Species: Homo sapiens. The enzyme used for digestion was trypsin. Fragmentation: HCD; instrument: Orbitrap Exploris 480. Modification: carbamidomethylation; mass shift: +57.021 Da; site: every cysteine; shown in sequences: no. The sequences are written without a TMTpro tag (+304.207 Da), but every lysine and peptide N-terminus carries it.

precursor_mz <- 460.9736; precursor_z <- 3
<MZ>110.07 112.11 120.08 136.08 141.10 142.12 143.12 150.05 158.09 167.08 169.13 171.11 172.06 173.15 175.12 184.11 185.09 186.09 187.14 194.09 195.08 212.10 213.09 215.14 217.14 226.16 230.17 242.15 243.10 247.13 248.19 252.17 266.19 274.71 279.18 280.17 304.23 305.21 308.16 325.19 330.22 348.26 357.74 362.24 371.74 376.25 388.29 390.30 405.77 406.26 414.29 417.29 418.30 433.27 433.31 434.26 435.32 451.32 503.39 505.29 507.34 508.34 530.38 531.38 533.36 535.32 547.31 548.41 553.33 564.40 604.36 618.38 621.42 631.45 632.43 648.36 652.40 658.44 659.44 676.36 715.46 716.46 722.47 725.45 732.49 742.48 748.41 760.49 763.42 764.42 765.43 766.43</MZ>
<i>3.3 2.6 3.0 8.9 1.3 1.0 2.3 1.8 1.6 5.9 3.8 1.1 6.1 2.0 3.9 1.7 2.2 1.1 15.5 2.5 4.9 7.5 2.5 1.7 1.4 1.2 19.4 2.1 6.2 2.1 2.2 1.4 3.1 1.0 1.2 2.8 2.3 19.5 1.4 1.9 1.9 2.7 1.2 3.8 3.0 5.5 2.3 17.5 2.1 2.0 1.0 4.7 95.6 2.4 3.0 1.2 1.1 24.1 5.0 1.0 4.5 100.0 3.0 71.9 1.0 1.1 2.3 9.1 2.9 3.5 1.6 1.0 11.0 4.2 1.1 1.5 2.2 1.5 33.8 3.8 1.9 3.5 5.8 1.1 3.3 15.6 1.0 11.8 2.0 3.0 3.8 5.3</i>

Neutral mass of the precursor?
1379.899 Da, which is the difference m/z − 1.00728 multiplied by 3.

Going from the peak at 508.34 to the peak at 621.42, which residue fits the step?
Delta = 113.08; match: leucine or isoleucine (L/I) (residue mass 113.08).

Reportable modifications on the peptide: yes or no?
Modifications to report: none.

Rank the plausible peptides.
LLQTIGK (99%)

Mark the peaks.
451.32 -> y1 | 226.16 -> y1^2 | 508.34 -> y2 | 621.42 -> y3 | 722.47 -> y4 | 418.30 -> b1 | 531.38 -> b2 | 659.44 -> b3 | 760.49 -> b4 | 433.31 -> y1-H2O | 742.48 -> b4-H2O | 390.30 -> a1 | 503.39 -> a2 | 631.45 -> a3 | 732.49 -> a4 | 143.12 -> internal-IG-CO | 171.11 -> internal-IG | 187.14 -> internal-TI-CO | 215.14 -> internal-TI | 242.15 -> internal-LQ | 305.21 -> tag ion

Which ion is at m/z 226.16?
m/z 226.16 corresponds to y1^2, i.e. the last residue (K), charge 2+.

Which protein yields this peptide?
Tyrosine-protein kinase CSK (CSK, P41240), residues 197 to 203.

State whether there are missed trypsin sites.
No missed cleavages.